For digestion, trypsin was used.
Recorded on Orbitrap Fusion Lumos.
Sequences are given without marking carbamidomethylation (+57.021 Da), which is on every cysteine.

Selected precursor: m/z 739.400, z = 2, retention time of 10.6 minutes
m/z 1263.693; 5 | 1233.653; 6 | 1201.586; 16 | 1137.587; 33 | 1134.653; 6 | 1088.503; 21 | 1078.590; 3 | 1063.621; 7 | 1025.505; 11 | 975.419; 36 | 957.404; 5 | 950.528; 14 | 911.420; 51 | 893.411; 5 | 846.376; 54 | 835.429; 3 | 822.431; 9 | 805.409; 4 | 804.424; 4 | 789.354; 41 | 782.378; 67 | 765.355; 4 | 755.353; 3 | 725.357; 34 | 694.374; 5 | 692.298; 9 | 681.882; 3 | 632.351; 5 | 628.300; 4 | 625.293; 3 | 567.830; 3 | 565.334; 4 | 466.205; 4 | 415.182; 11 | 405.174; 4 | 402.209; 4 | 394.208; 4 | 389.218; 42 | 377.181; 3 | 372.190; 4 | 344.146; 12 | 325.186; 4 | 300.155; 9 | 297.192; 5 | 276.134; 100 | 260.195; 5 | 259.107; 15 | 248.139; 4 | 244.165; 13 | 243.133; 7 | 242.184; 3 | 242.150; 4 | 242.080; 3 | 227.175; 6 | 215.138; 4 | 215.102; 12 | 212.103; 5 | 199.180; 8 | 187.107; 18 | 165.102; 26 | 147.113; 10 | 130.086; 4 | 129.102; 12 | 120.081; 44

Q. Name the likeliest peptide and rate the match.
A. DVEALKQEASFLK
Posterior probability: 0.99

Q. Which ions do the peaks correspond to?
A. {"147.113": "y1", "260.195": "y2", "565.334": "y5", "694.374": "y6", "822.431": "y7", "950.528": "y8", "1063.621": "y9", "1134.653": "y10", "567.830": "y10++", "1263.693": "y11", "632.351": "y11++", "681.882": "y12++", "215.102": "b2", "344.146": "b3", "415.182": "b4", "129.102": "y1-H2O", "130.086": "y1-NH3", "242.184": "y2-H2O", "804.424": "y7-H2O", "805.409": "y7-NH3", "1201.586": "b11-NH3", "187.107": "a2", "300.155": "int(VEA)", "120.081": "imm F"}
Looks chimeric with: FQLLEGPPESM(ox)GR (2+), giving b2 276.134, b3 389.218, y4 466.205, y6 692.298, y7 789.354, y8 846.376, y9 975.419, y10 1088.503